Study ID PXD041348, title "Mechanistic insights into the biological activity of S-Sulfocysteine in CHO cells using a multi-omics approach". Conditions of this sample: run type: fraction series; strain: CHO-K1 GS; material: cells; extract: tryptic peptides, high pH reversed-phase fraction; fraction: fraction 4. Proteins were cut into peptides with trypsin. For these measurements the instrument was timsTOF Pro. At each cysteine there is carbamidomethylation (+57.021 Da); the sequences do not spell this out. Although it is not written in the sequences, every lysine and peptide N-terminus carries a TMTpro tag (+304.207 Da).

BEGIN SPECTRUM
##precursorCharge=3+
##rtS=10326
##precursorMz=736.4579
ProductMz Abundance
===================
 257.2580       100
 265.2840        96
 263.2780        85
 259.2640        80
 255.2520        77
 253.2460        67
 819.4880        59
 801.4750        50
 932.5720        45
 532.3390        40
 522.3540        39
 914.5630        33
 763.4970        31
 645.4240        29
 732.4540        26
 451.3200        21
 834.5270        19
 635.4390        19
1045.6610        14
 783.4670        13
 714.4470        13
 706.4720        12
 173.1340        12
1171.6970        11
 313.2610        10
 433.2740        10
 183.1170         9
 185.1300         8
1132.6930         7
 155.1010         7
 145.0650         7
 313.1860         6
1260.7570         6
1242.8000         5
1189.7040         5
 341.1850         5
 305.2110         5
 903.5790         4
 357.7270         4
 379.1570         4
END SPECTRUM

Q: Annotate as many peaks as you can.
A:
185.1300,int AL
305.2110,tag ion
313.1860,int GALA
433.2740,b(1)
451.3200,y(1)
522.3540,y(2)
532.3390,b(2)
635.4390,y(3)
645.4240,b(3)
706.4720,y(4)
714.4470,b(4)-H2O
732.4540,b(4)
763.4970,y(5)
801.4750,b(5)-H2O
819.4880,b(5)
834.5270,y(6)
914.5630,b(6)-H2O
932.5720,b(6)
1045.6610,b(7)
1132.6930,b(8)
1171.6970,b(9)-H2O
1189.7040,b(9)
1260.7570,b(10)

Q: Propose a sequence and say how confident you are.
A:
#1 QVLSSLLSGALAGALAK, 0.99

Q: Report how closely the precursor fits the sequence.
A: The theoretical m/z is 736.4588, which gives an error of -1.2 ppm.

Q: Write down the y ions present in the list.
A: y1, y2, y3, y4, y5 and y6.

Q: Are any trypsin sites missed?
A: None were missed.